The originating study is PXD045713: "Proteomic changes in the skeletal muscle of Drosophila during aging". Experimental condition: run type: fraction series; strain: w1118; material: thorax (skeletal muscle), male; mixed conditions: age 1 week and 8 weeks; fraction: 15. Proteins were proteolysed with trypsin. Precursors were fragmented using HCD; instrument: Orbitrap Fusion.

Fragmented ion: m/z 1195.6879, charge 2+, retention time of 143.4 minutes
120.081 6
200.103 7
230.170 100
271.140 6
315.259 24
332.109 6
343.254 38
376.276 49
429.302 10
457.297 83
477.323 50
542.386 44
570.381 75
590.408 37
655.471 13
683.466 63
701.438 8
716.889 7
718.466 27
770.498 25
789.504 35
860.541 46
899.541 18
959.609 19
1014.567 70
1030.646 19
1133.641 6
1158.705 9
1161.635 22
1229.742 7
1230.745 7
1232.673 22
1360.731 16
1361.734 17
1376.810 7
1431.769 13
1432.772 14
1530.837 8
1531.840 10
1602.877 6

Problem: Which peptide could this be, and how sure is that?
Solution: [+229.1629]-LNLLSEDFAQAVAAQLTK[+229.1629]
ID confidence: confident

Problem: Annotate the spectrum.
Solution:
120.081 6 immonium F
200.103 7 internal AQ
230.170 100 tag ion
271.140 6 internal AQA
315.259 24 a1
332.109 6 internal SED
343.254 38 b1
376.276 49 y1
429.302 10 a2
457.297 83 b2
477.323 50 y2
542.386 44 a3
570.381 75 b3
590.408 37 y3
655.471 13 a4
683.466 63 b4
701.438 8 y4-NH3
716.889 7 n/a
718.466 27 y4
770.498 25 b5
789.504 35 y5
860.541 46 y6
899.541 18 b6
959.609 19 y7
1014.567 70 b7
1030.646 19 y8
1133.641 6 a8
1158.705 9 y9
1161.635 22 b8
1229.742 7 y10
1230.745 7 y10 13C
1232.673 22 b9
1360.731 16 b10
1361.734 17 b10 13C
1376.810 7 y11
1431.769 13 b11
1432.772 14 b11 13C
1530.837 8 b12
1531.840 10 b12 13C
1602.877 6 y13-H2O

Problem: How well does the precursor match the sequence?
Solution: Against the calculated m/z of 1195.6884, the error is -0.4 ppm.

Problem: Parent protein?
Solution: Delta(3,5)-Delta(2,4)-dienoyl-CoA isomerase, mitochondrial (Dmel\CG9577, Q9W5W8), residues 286 to 303.